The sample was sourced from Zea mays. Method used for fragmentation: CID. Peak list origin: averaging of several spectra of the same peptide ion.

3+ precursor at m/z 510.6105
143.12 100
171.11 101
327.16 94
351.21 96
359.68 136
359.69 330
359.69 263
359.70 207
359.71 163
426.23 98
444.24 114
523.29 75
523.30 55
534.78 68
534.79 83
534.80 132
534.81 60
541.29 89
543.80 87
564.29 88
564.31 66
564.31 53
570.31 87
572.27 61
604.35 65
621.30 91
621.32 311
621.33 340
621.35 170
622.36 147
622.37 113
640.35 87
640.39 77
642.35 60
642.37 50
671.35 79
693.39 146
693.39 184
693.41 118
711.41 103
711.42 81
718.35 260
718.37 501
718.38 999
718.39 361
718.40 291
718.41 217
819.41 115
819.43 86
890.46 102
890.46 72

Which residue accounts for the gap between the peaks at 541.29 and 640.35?
It works out to 99.06, which fits valine (V) (residue mass 99.07).

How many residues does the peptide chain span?
The peptide has 17 residues.

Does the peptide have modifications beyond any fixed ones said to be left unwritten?
Negative.

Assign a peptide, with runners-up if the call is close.
- VATTAPVATPGSSTAAK, 0.99

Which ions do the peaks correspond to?
a2 (143.12) | b2 (171.11) | internal ATPG (327.16) | y8²⁺ (359.69) | b5-H2O (426.23) | b5 (444.24) | b6-H2O (523.29) | y12-H2O²⁺ (534.79) | b6 (541.29) | y12²⁺ (543.80) | y6 (564.31) | y13-H2O²⁺ (570.31) | y7 (621.32) | b7-H2O (622.36) | b7 (640.35) | y15-H2O²⁺ (671.35) | b8-H2O (693.39) | b8 (711.41) | y8 (718.38) | y9 (819.41) | y10 (890.46)

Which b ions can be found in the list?
b2, b5, b6, b7 and b8.

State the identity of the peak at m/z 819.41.
That's y9 at m/z 819.41, in other words the last 9 residues (TPGSSTAAK), charge 1+.

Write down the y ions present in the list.
y6, y7, y8, y9, y10 and y12.